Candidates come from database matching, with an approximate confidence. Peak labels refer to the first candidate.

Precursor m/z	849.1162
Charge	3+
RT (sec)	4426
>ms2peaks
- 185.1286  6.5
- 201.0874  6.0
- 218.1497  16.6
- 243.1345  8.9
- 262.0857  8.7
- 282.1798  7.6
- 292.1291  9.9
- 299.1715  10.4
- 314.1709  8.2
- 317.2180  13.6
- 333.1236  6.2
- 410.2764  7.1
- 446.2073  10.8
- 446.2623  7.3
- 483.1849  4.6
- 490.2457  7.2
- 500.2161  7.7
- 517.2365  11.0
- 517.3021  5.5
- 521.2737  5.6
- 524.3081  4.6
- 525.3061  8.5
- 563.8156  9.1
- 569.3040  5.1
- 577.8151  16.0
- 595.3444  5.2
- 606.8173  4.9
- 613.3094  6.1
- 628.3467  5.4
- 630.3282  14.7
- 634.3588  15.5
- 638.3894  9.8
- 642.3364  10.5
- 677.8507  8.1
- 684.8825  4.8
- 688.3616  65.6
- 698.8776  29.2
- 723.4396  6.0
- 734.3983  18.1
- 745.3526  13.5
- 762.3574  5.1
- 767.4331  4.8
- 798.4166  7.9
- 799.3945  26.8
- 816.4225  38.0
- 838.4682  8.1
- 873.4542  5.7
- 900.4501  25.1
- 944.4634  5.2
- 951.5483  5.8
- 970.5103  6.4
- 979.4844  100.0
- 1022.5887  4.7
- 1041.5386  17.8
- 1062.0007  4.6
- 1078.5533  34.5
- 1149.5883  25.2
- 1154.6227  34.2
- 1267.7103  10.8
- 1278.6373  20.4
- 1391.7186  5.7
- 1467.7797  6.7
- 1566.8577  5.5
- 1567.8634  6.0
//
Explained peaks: y2 +AK (218.1497); y3 +V (317.2180); y4 +E (446.2623); y5 +A (517.3021); y7 +GN (688.3616); y8 +Q (816.4225); y9 +Y (979.4844); y9^2 (490.2457); y10 +V (1078.5533); y11 +A (1149.5883); y12 +E (1278.6373); y13 +I (1391.7186); b2 +AL (185.1286); b3 +N (299.1715); b4 +M[+15.9949] (446.2073); b6 +AL (630.3282); b7 +D (745.3526); b8 +K (873.4542); b9 +P (970.5103); b10 +A (1041.5386); b10^2 (521.2737); b11 +L (1154.6227); b11^2 (577.8151); b12 +I (1267.7103); b12^2 (634.3588); b13^2 +E (698.8776); b14 +A (1467.7797); b14^2 (734.3983); b15 +V (1566.8577); y8-18 (798.4166); y8-17 (799.3945); b5-17 (500.2161); b11-17^2 (569.3040); int EA (201.0874); int IE (243.1345); int NM[+15.9949] (262.0857); int PAL (282.1798); int YQ (292.1291); int IEA (314.1709); int NM[+15.9949]A (333.1236); int KPAL (410.2764); int PALIE (524.3081); int PALIEA (595.3444); b15 isotope (1567.8634)
Call: ALNM[+15.9949]ALDKPALIEAVYQGNAEVAK
ID confidence: almost certain, 99%
Not ruled out: nothing close
Elemental formula: C112H185N29O36S
Monoisotopic mass: 2544.3258 Da
Mass error: +0.4 ppm
Matched intensity: 82%
Bond coverage: 19 of 23
Order not fixed by the main ion series: A1-L2, A5-L6, G18-N19, A23-K24

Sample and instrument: Organism(s): Paracoccus denitrificans SD1. Digestion protease: trypsin. Instrument: Orbitrap Exploris 480, HCD.